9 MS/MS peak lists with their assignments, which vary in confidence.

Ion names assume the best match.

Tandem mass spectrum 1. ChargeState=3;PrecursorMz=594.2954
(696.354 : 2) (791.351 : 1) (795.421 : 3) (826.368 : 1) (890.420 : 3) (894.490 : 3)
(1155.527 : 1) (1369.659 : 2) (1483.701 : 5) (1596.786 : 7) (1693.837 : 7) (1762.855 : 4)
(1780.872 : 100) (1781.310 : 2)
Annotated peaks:
- y6, 826.368
- y9 +TEV, 1155.527
- y10 +K(+86.04), 1369.659
- y11 +N, 1483.701
- y12 +L, 1596.786
- y13 +P, 1693.837
- p, 1780.872
Possible sequences:
  SPLNK(+86.04)TEVHESYYK [0.40]

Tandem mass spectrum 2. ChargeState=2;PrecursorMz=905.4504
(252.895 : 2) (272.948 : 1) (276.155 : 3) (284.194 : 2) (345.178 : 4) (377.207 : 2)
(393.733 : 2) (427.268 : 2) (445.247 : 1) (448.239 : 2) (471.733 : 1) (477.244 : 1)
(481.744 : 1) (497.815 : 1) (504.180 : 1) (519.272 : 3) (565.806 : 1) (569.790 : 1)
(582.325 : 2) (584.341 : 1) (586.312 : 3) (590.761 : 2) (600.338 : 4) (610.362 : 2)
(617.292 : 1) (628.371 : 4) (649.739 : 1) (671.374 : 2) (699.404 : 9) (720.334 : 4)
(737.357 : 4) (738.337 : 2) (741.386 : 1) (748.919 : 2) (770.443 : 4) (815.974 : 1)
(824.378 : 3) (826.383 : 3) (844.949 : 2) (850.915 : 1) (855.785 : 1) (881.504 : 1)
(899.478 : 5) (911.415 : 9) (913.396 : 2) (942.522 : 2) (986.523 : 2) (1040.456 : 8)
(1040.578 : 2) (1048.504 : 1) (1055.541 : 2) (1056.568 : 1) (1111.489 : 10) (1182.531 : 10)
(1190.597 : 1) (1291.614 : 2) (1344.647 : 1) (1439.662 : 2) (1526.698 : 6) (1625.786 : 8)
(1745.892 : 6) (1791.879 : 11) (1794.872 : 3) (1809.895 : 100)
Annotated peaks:
- y2 +EK, 276.155
- y3 +T, 377.207
- y4 +A, 448.239
- y5 +A, 519.272
- y7 +AM(+15.99), 737.357
- y8 +S, 824.378
- y9 +S, 911.415
- y10 +E, 1040.456
- y11 +A, 1111.489
- y12 +A, 1182.531
- y14 +GK(+72.02), 1439.662
- y14(2+), 720.334
- y15 +S, 1526.698
- y16 +V, 1625.786
- b3 +ALV, 284.194
- b6 +SGK(+72.02), 628.371
- b7 +A, 699.404
- b8 +A, 770.443
- b9 +E, 899.478
- b10 +S, 986.523
- b13 +SAM(+15.99), 1291.614
- b6-H2O, 610.362
- b11-H2O, 1055.541
- b14-H2O, 1344.647
- p, 1809.895
- internal SGK(+72.02), 345.178
Possible sequences:
  ALVSGK(+72.02)AAESSAM(+15.99)AATEK [0.90]
Molecular formula: C74H128N20O30S

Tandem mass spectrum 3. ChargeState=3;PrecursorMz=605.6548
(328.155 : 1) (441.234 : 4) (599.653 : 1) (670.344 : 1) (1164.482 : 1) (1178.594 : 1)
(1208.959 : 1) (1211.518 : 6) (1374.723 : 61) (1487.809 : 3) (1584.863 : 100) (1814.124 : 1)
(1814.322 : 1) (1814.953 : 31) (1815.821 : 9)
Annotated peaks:
- y10, 1178.594
- y12 +PV, 1374.723
- y13 +I, 1487.809
- y14 +P, 1584.863
- b3 +TEP, 328.155
- b4 +I, 441.234
- p-H2O(3+), 599.653
- p, 1814.953
Possible sequences:
  TEPIPVTAK(+72.02)HHVSGNR [0.35]

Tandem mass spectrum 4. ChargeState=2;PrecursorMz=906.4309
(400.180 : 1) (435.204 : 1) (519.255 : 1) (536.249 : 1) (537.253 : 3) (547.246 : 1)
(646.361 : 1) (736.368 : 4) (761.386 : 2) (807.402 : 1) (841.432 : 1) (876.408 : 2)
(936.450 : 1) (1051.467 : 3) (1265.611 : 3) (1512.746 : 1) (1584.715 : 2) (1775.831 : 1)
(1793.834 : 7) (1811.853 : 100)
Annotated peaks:
- y3 +EMR, 435.204
- y4 +T, 536.249
- y6 +TV, 736.368
- y7 +A, 807.402
- y8 +E, 936.450
- y9 +D, 1051.467
- y10 +K(+86.04), 1265.611
- y13 +DGF, 1584.715
- b4, 400.180
- b5 +F, 547.246
- b6 +K(+86.04), 761.386
- b7 +D, 876.408
- a5, 519.255
- p, 1811.853
Possible sequences:
  LNDGFK(+86.04)DEATVTEMR [0.90]
Molecular formula: C76H122N20O29S

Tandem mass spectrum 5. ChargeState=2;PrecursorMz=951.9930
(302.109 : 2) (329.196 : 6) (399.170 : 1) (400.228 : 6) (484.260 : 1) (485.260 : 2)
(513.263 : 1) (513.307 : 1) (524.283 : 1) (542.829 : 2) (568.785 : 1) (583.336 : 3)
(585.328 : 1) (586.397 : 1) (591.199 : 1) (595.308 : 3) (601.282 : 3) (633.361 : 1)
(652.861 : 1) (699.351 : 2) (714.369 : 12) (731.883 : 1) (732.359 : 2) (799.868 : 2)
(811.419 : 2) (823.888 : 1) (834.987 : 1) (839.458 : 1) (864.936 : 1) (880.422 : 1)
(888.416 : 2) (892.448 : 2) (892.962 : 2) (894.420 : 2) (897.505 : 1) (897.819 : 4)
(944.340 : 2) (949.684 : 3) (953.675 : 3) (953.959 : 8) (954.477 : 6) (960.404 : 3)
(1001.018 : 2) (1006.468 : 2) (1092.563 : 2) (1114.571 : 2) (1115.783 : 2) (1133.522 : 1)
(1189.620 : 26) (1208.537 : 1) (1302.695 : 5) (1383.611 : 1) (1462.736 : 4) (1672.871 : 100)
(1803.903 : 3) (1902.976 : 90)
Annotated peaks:
- y3 +PGR, 329.196
- y4 +A, 400.228
- y5 +I, 513.307
- y9, 1092.563
- y10 +P, 1189.620
- y10(2+), 595.308
- y11 +L, 1302.695
- y12 +C(+57.02), 1462.736
- y12(2+), 731.883
- y14 +PI, 1672.871
- y15 +M, 1803.903
- b5, 601.282
- b6 +L, 714.369
- b7 +P, 811.419
- b15(2+), 864.936
- p, 1902.976
- internal PIC(+57.02)L, 484.260
Possible sequences:
  VMPIC(+57.02)LPSK(+86.04)DYIAPGR [0.85]
Molecular formula: C85H139N21O24S2

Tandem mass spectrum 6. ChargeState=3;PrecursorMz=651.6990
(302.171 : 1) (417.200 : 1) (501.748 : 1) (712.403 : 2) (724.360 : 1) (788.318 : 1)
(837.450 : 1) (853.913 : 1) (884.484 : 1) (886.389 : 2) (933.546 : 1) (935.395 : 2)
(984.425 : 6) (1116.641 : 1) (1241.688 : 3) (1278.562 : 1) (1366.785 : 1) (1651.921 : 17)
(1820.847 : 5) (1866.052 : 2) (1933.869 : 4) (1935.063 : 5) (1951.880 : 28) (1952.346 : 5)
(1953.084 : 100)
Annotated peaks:
- y8, 712.403
- y11 +YLK, 1116.641
- y13 +HL, 1366.785
- y16 +N(+0.98)GI, 1651.921
- y17 +K(+86.04), 1866.052
- y17(2+), 933.546
- b2 +SK(+86.04), 302.171
- b3 +N(+0.98), 417.200
- b6 +GIH, 724.360
- b7 +L, 837.450
- b10 +YLK, 1241.688
- p, 1953.084
Possible sequences:
  SK(+86.04)N(+0.98)GIHLYLKPLGPGSGK [0.40]

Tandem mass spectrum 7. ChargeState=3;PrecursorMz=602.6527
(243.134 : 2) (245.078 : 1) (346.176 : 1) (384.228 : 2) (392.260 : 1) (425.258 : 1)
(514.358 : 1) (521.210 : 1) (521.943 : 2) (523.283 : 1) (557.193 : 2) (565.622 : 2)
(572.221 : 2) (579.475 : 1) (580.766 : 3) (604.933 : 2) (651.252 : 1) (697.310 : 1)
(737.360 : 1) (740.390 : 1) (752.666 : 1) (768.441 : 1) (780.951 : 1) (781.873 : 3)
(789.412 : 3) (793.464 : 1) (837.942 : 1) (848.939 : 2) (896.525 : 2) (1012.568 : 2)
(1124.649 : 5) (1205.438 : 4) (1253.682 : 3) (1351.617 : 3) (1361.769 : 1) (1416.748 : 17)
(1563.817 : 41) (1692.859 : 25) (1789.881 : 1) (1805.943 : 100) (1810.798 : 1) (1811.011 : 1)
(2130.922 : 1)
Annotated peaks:
- y3 +HIR, 425.258
- y5 +K(+86.04)E, 768.441
- y6 +K, 896.525
- y8 +LD, 1124.649
- y9 +E, 1253.682
- y10 +Y, 1416.748
- y11 +F, 1563.817
- y11(3+), 521.943
- y12 +E, 1692.859
- b2 +IE, 243.134
- p, 1805.943
Possible sequences:
  IEFYELDKK(+86.04)EHIR [0.80]
  IEFYELDK(+86.04)KEHIR [0.05]
The site of the modification is ambiguous.

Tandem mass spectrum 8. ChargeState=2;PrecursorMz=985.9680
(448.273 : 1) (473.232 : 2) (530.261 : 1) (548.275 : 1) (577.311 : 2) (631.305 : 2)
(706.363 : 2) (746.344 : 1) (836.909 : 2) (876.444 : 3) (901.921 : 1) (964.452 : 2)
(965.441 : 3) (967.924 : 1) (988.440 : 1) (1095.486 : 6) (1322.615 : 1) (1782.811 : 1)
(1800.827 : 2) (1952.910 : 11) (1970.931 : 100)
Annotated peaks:
- y3 +K(+86.04)SK, 448.273
- y4 +E, 577.311
- y5 +E, 706.363
- y7 +EE, 964.452
- y8 +M, 1095.486
- y10 +NL, 1322.615
- y14, 1800.827
- b5, 548.275
- b8 +TNL, 876.444
- y14-H2O, 1782.811
- b5-H2O, 530.261
- b6-H2O, 631.305
- b7-NH3, 746.344
- p, 1970.931
Possible sequences:
  VAEFTTNLMEEEEK(+86.04)SK [0.90]
Molecular formula: C84H135N19O33S

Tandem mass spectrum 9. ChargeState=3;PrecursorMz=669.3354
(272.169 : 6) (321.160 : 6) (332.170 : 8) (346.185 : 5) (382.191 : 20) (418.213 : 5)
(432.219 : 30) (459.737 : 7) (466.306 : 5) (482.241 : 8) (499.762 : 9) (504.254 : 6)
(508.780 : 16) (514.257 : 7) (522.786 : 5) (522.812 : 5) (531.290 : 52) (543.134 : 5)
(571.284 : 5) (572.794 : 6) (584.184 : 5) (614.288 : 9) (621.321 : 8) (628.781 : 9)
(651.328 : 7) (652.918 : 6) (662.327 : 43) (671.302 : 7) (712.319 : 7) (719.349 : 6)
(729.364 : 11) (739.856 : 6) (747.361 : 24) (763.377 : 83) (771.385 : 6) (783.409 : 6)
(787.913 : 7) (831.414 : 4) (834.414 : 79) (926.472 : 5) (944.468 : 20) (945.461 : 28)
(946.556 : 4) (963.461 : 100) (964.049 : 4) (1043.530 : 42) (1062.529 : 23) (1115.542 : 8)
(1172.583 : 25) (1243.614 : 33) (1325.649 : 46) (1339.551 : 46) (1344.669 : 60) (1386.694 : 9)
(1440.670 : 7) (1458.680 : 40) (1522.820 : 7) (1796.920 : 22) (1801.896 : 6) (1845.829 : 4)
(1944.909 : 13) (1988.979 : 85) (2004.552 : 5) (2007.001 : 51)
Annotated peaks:
- y3 +EQR, 432.219
- y4 +V, 531.290
- y5 +M, 662.327
- y6 +T, 763.377
- y6(2+), 382.191
- y7 +A, 834.414
- y8 +E, 963.461
- y8(2+), 482.241
- y9 +V, 1062.529
- y13(2+), 831.414
- b7, 944.468
- b8 +V, 1043.530
- b9 +E, 1172.583
- b10 +A, 1243.614
- b11 +T, 1344.669
- y4-NH3, 514.257
- y8-H2O, 945.461
- y11-H2O, 1386.694
- b6-H2O, 712.319
- b7-H2O, 926.472
- b12-NH3, 1458.680
- b12-H2O(2+), 729.364
Possible sequences:
  SKEEQQK(+86.04)VEATMVEQR [0.85]
Molecular formula: C82H140N24O32S

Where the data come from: Taxon: Mus musculus. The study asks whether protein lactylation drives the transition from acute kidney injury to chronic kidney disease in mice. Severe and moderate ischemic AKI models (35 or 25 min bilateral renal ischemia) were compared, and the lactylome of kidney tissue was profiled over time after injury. Enzyme: trypsin. Instrument for these spectra: timsTOF Pro. Charge deconvolution was applied to those fragments whose charge was readable.